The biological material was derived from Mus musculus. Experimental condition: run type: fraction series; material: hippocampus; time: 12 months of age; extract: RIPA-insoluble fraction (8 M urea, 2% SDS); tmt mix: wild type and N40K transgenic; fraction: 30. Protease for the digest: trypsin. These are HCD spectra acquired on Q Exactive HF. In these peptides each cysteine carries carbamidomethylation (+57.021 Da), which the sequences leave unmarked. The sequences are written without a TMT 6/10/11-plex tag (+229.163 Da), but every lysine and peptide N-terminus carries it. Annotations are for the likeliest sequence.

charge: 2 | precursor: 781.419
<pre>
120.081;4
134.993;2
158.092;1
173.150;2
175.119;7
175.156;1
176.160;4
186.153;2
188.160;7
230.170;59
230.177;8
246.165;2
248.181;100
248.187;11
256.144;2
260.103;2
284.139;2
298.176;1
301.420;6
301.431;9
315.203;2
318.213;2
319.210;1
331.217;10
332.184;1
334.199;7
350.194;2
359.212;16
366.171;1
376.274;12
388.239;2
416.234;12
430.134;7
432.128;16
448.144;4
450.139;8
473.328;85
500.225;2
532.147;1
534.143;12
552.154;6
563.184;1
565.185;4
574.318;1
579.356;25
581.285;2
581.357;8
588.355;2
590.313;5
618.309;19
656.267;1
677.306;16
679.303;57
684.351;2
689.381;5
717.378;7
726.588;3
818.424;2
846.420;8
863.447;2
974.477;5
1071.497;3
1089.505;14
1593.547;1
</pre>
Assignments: 376.274 y1 | 473.328 y2 | 588.355 y3 | 359.212 b1 | 416.234 b2 | 618.309 b3 | 717.378 b4 | 846.420 b5 | 974.477 b6 | 1089.505 b7 | 350.194 y4-NH3++ | 1071.497 b7-H2O | 331.217 a1 | 388.239 a2 | 590.313 a3 | 689.381 a4 | 818.424 a5 | 230.170 tag ion
Peptide candidates: {"EGW[Oxidation]VEQDPK": "90%"}
PTMs: oxidation on W3
Molecular formula: C64[13C]8H110N14[15N]2O22
Theoretical neutral mass: 1560.8190 Da
Cleavages seen: 8 of 8
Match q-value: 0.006
Neutral mass: 1560.823 Da